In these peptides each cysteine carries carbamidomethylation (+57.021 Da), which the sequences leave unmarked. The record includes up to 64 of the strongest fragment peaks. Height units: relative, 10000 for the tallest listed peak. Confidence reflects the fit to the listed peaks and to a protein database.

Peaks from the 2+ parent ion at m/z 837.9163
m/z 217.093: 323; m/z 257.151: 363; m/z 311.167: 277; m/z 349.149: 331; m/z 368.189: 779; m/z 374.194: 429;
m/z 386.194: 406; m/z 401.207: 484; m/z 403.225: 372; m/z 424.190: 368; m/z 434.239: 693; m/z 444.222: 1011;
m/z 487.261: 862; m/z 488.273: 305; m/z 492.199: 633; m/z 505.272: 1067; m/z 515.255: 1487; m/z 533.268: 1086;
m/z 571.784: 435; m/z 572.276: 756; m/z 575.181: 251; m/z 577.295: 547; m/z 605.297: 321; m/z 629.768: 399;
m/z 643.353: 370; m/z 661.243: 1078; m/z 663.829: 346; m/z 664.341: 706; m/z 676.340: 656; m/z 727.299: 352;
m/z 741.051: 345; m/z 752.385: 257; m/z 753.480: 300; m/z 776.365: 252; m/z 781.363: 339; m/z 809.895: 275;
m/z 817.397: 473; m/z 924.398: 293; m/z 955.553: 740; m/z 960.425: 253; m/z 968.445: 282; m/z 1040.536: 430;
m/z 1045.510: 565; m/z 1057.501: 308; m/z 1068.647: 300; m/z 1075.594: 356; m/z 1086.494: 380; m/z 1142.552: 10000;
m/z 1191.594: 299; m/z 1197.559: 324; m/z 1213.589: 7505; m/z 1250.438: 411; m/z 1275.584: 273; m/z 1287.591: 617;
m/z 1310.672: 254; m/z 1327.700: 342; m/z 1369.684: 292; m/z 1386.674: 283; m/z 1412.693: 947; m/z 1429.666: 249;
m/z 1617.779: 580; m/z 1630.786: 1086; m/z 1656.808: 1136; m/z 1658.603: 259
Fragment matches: y3 +LDR = 403.225 | y8 = 1045.510 | y9 +P = 1142.552 | y9^2 = 571.784 | y10 +A = 1213.589 | y11^2 +I = 663.829 | y14 +GFS = 1617.779 | b4 = 349.149 | b6 +IA = 533.268 | b11 = 1086.494 | y3-17 = 386.194 | y4-17 = 572.276 | b5-18 = 444.222 | b6-18 = 515.255 | a6 = 505.272
Proposed peptide: GGFSIAPDNNLWLDR (90%)
Modified residues: none; Molecular formula: C75H111N21O23; Error: +1.1 ppm; Matched intensity: 54%; Backbone bonds with an ion: 7 of 14; From protein: Glycoside hydrolase family 32 protein (PDIGIT_LOCUS13780, A0A9W4URN3); Species: Periconia digitata; Precursor neutral mass: 1673.818 Da; Stretches of unproven order: G2-S4, D8-L11, L13-R15

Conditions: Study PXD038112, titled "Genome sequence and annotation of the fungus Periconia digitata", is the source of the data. The biological material was derived from Periconia digitata. The proteins were cleaved with trypsin. Which instrument? timsTOF Pro.